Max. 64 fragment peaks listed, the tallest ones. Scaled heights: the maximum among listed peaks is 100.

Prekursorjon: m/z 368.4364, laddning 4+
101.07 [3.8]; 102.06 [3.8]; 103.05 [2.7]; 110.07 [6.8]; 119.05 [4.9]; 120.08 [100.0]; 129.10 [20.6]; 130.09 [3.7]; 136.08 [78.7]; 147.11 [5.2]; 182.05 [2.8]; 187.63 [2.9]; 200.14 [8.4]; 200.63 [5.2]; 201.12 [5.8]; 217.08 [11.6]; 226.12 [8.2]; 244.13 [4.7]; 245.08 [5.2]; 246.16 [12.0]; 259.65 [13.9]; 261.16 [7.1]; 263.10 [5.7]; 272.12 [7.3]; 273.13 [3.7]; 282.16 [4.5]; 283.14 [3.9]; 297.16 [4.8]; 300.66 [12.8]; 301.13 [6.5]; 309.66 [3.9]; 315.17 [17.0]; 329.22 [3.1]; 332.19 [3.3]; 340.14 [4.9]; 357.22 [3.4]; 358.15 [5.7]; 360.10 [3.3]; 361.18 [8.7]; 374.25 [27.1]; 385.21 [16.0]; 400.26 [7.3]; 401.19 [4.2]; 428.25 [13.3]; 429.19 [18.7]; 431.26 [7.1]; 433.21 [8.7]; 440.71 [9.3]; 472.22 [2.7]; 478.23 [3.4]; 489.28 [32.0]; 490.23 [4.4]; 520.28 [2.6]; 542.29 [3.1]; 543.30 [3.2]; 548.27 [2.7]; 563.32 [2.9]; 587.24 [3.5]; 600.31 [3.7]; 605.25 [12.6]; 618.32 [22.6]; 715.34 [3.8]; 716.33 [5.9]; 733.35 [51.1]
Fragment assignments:
immonium E: 102.06
immonium F: 120.08
y(1)-H2O: 129.10
y(1)-NH3: 130.09
immonium Y: 136.08
y(1): 147.11
y(3)++: 187.63
b(2): 200.14
int N(+0.98)E-CO: 217.08
int KD: 244.13
int N(+0.98)E: 245.08
int FN(+0.98): 263.10
b(3)-H2O: 297.16
y(5)-H2O++: 300.66
y(5)++: 309.66
b(3): 315.17
int KDI: 357.22
int N(+0.98)ED: 360.10
b(6)-NH3++: 361.18
y(3): 374.25
a(4): 400.26
b(4): 428.25
y(7)++: 440.71
int EDAR: 472.22
y(4): 489.28
int KDIY: 520.28
y(5)-H2O: 600.31
y(5): 618.32
y(6)-H2O: 715.34
y(6)-NH3: 716.33
y(6): 733.35
Candidate: AKDIYFN(+0.98)EDARK
Match confidence: confident, 99%
Other contenders: none in contention
Precursor error: +1.0 ppm | Bonds covered: 9 of 11

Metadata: The sample was taken from Borreliella burgdorferi. Sample details: run type: fraction series; strain: B31-5A4; extract: total proteome, high pH reversed-phase fractionation; fraction: fraction 7.